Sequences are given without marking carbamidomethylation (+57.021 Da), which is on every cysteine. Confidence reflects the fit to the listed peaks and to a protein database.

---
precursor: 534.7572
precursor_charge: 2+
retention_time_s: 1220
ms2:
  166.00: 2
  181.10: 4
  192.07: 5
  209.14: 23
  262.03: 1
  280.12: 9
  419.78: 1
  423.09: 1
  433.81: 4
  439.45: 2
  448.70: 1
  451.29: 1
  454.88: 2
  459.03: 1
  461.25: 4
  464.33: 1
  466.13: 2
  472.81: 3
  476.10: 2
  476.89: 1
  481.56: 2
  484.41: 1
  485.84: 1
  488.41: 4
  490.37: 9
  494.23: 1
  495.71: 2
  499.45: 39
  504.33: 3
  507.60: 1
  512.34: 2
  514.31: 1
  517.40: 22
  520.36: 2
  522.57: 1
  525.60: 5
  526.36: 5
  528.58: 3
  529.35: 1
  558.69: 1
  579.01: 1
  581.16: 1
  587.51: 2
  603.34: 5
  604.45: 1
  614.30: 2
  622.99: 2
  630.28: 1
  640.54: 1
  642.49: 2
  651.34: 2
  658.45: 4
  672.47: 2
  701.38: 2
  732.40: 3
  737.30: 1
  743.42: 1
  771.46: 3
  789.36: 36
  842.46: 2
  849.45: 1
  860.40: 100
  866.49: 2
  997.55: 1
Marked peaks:
| m/z | ion |
|---|---|
| 488.41 | y4+ |
| 603.34 | y5+ +D |
| 732.40 | y6+ +E |
| 789.36 | y7+ +G |
| 860.40 | y8+ +A |
| 499.45 | y9++ +H |
| 209.14 | b2+ +AH |
| 280.12 | b3+ +A |
| 466.13 | b5+ +GE |
| 433.81 | b8++ +DRE |
| 771.46 | y7-H2O+ |
| 192.07 | b2-NH3+ |
| 181.10 | a2+ |
| 490.37 | b9++ or y9-H2O++ |
| 604.45 | y5+ M+1 |
Assignment: AHAGEDRELA
Match confidence: very high
Next best: none
Mods: none; Formula: C43H69N15O17; Calculated monoisotopic mass: 1067.4996 Da; Precursor error: +0.2 ppm; Intensity explained: 70%; Bonds covered: 7 of 9; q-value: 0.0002

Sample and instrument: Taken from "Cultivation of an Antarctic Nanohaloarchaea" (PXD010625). Sample conditions: run type: fraction series; organism: Candidatus Nanohaloarchaeum antarcticus with Halorubrum lacusprofundi (enrichment co-culture); material: cells (whole cell protein extract); extract: SDS-PAGE gel slice, in-gel trypsin digest; fraction: gel slice below 52 kDa. Cleaved with trypsin. What were the spectra measured on? Orbitrap Fusion Lumos. Fragments were measured at unit resolution, so match them within 0.5 m/z.